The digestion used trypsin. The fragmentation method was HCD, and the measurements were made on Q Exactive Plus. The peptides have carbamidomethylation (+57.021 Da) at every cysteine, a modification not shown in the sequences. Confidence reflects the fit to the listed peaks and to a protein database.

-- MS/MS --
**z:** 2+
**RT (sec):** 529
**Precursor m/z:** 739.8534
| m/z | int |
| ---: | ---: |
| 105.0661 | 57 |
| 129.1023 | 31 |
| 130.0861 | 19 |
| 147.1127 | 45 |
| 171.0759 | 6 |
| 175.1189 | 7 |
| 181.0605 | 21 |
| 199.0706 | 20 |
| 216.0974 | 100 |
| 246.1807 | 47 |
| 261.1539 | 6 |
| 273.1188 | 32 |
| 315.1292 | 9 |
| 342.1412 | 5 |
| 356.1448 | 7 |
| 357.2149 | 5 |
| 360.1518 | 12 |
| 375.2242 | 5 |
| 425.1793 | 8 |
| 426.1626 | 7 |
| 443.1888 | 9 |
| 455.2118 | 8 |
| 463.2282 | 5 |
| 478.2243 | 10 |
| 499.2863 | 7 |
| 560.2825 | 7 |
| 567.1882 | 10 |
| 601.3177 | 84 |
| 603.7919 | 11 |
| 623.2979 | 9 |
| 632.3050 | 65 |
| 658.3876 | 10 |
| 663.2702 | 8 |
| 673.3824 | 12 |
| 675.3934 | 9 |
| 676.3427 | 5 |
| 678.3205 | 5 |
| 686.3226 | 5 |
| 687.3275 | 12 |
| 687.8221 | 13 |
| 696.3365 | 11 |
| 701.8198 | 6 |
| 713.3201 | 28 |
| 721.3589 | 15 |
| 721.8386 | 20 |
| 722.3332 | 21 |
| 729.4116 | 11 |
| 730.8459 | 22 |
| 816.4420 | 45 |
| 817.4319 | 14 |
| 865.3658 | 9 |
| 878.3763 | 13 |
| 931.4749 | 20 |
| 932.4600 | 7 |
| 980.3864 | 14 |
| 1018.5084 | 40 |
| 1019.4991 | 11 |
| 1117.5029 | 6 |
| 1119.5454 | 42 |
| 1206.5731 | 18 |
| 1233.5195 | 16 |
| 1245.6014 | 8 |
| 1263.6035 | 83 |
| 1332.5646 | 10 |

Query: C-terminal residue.
Lysine, i.e. K.

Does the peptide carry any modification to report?
Negative.

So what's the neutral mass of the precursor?
Result 1477.692 Da; calc: (m/z − 1.00728) × 2.

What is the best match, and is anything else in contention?
SQGSTSDSKPEEVK
Conf.: 99%
Runners-up: none close

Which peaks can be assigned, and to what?
147.1127 [y1 +K] | 246.1807 [y2 +V] | 375.2242 [y3 +E] | 601.3177 [y5 +PE] | 729.4116 [y6 +K] | 816.4420 [y7 +S] | 931.4749 [y8 +D] | 1018.5084 [y9 +S] | 1119.5454 [y10 +T] | 560.2825 [y10^2] | 1206.5731 [y11 +S] | 603.7919 [y11^2] | 1263.6035 [y12 +G] | 632.3050 [y12^2] | 696.3365 [y13^2 +Q] | 216.0974 [b2 +SQ] | 273.1188 [b3 +G] | 360.1518 [b4 +S] | 878.3763 [b9] | 1233.5195 [b12 +PEE] | 129.1023 [y1-H2O] | 130.0861 [y1-NH3] | 357.2149 [y3-H2O] | 1245.6014 [y12-H2O] | 623.2979 [y12-H2O^2] | 687.3275 [y13-H2O^2] | 687.8221 [y13-NH3^2] | 199.0706 [b2-NH3] | 342.1412 [b4-H2O] | 443.1888 [b5-H2O] | 730.8459 [prec-H2O^2] | 356.1448 [int(PEE)] | 455.2118 [int(PEEV)]